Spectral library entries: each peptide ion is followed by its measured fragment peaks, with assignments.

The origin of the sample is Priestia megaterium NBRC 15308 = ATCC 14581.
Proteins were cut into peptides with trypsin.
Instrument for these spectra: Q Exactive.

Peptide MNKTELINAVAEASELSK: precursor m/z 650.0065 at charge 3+
(834.419, 100) y8
(352.071, 57)
(634.341, 51) y6
(347.229, 36) y3
(763.383, 35) y7
(234.145, 34) y2
(563.304, 30) y5
(717.358, 21) b6
(201.087, 21) AE internal
(933.488, 20) y9
(1015.520, 19) b9
(270.108, 18) EAS-H2O internal
(745.372, 14) y7-H2O
(285.155, 14) NAV internal
(226.118, 14)
(186.087, 13) NA internal
(217.082, 13) SE internal
(272.124, 13) AEA internal
(288.119, 12) EAS internal
(231.098, 12) TE internal
(158.092, 12) NA-CO internal
(147.113, 12) y1
(143.118, 12) AV-CO internal
(330.165, 11) SEL internal
(344.181, 11) TEL internal
(399.148, 11)
(476.272, 11) y4
(216.134, 10) y2-H2O
(228.134, 10) IN internal
(902.440, 10)
(171.113, 10) AV internal
(199.071, 10) SE-H2O internal
(370.080, 10)
(173.092, 9) AE-CO internal
(468.132, 9)
(381.139, 9)
(248.012, 9)
(304.022, 9)
(512.236, 9)
(199.181, 9)
(141.066, 8)
(299.172, 8) INA internal
(246.091, 8) b2
(830.444, 8) b7
(816.413, 8) y8-H2O
(700.328, 7) b6-NH3
(885.414, 7)
(927.461, 7) b8-NH3
(488.193, 7)
(312.155, 7) SEL-H2O internal
(583.274, 7)
(401.204, 7) ASEL internal
(383.195, 6)
(689.365, 6) a6
(470.181, 6)
(458.265, 6) y4-H2O
(604.275, 6) b5
(682.322, 5)
(601.284, 5)
(374.184, 5) b3
(1004.524, 5) y10
(798.397, 5)
(831.428, 5)
(813.437, 5)
ID confidence: confident, 99%

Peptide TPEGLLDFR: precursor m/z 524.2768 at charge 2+
(322.187, 100) y2
(86.097, 56) Imm-L/I
(143.118, 39)
(199.108, 30) b2
(171.113, 29) a2
(720.403, 14) y6
(175.119, 13) y1
(227.102, 11) PE internal
(284.124, 9) PEG internal
(305.160, 8) y2-NH3
(84.045, 8) Imm-E-H2O
(102.055, 7) Imm-E
(849.445, 7) y7
(84.081, 7)
(74.061, 7) a1
(129.102, 6)
(153.102, 6)
(190.097, 6)
(244.165, 6)
(120.081, 5) Imm-F
(437.213, 5) y3
(158.092, 5) y1-NH3
(310.139, 5) b3-H2O
(181.097, 4) b2-H2O
(550.299, 3) y4
(369.214, 3)
(147.113, 3)
(328.149, 3) b3
(157.133, 3)
(266.113, 3) PEG-H2O internal
(226.155, 2)
(115.087, 2)
(116.071, 2)
(127.087, 2)
(155.081, 2)
(112.087, 2) Imm-R-NH3
(187.071, 2) EG internal
(157.109, 2) y1-H2O
(397.210, 2) PEGL internal
(263.135, 2)
(831.430, 2) y7-H2O
(304.176, 2) y2-H2O
(130.086, 2)
(287.151, 2)
(473.754, 2) y8++
(663.383, 1) y5
(262.155, 1)
(136.076, 1)
(199.180, 1)
(229.119, 1) LD internal
(282.145, 1)
(169.061, 1) EG-H2O internal
(302.058, 1)
(367.160, 1) b4-H2O
(125.071, 1)
(235.108, 1)
(130.065, 1)
ID confidence: confident, 99%